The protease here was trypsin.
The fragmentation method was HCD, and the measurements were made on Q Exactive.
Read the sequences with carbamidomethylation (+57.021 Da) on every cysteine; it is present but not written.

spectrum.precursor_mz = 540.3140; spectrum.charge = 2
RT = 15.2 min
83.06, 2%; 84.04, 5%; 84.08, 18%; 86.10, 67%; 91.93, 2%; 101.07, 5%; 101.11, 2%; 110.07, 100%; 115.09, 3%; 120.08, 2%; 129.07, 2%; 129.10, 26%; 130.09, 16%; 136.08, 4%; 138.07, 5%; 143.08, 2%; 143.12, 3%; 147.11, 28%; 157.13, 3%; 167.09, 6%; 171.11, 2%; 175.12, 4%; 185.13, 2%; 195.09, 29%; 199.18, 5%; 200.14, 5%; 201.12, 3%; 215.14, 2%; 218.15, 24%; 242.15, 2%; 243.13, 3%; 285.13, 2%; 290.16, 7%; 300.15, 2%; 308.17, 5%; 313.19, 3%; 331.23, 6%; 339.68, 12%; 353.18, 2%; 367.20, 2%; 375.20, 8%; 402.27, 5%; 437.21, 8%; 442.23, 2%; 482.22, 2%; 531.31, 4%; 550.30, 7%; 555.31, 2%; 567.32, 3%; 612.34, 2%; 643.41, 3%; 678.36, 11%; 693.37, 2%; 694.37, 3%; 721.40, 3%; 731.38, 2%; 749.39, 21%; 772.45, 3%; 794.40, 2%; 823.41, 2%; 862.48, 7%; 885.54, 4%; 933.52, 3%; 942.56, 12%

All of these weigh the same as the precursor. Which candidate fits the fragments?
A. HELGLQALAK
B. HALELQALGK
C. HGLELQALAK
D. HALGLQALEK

(C)

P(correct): 0.99
Fragment matches:
mz,ion
84.04,immonium E-H2O
84.08,immonium K-NH3
86.10,immonium L/I
101.07,immonium Q
101.11,immonium K
110.07,immonium H
129.10,y1-H2O
130.09,y1-NH3
143.12,int. GL-CO
147.11,y1
157.13,int. AL-CO
167.09,a2
171.11,int. GL
185.13,int. AL
195.09,b2
200.14,y2-H2O
201.12,y2-NH3
215.14,int. LE-CO
218.15,y2
242.15,int. LQ
243.13,int. LE
290.16,b3-H2O
300.15,int. GLE
308.17,b3
313.19,int. LQA
331.23,y3
339.68,b6++
375.20,b7++
402.27,y4
437.21,b4
442.23,int. ELQA
531.31,prec-H2O++
550.30,b5
643.41,y6
678.36,b6
721.40,a7
731.38,b7-H2O
749.39,b7
772.45,y7
862.48,b8
885.54,y8
933.52,b9
942.56,y9